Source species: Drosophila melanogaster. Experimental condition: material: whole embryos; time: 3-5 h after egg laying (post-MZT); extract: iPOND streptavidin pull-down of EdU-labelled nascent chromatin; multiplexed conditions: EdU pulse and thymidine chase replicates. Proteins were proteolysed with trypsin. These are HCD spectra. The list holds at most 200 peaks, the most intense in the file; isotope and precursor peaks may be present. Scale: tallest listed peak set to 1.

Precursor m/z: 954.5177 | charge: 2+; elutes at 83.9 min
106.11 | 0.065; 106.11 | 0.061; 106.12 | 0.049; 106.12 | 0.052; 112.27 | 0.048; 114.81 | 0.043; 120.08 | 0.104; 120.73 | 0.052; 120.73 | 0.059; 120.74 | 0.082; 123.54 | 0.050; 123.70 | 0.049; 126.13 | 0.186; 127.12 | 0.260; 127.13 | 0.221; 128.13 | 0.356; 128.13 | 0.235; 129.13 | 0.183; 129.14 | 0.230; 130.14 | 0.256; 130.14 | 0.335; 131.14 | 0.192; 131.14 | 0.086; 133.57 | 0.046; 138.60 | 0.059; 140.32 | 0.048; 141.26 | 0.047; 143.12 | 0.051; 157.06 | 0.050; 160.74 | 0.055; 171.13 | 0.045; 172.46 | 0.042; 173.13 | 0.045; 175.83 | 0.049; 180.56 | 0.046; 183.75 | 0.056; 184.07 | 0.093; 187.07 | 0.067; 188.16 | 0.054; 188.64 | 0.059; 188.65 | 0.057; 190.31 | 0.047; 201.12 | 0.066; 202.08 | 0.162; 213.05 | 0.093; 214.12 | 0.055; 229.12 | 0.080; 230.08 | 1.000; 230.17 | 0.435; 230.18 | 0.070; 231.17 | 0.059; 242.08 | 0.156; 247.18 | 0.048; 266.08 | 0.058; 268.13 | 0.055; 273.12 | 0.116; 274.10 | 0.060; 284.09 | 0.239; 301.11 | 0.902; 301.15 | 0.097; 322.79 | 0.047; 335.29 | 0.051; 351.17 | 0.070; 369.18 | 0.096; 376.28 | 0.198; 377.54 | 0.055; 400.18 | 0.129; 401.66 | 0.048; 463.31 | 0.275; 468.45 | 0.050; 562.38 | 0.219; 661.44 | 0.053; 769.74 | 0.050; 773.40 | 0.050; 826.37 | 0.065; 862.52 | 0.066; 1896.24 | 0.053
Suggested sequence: NDAVIDASLFSNVVSK[TMT6plex] (near certain)
PTMs: a TMT 6/10/11-plex tag on K16
Molecular formula: C81[13C]4H139N20[15N]O28
Matched intensity: 74%
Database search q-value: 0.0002
Measured neutral mass: 1907.021 Da
Ions assigned: 230.08 b2 | 301.11 b3 | 230.17 tag ion | 128.13 reporter | 130.14 reporter | 463.31 y2 | 127.12 reporter | 130.14 reporter | 284.09 b3-NH3 | 128.13 reporter | 129.14 reporter | 127.13 reporter | 562.38 y3 | 376.28 y1 | 131.14 reporter | 126.13 reporter | 129.13 reporter | 202.08 a2 | 400.18 b4 | 273.12 a3 | 120.08 imm. F | 301.15 int(SNV) | 213.05 b2-NH3 | 131.14 reporter | 229.12 int(ID) | 187.07 int(DA) | 862.52 y6 | 201.12 int(SL) | 274.10 int(DAS) | 231.17 tag ion isotope | 214.12 int(NV) | 661.44 y4 | 173.13 int(SL-CO)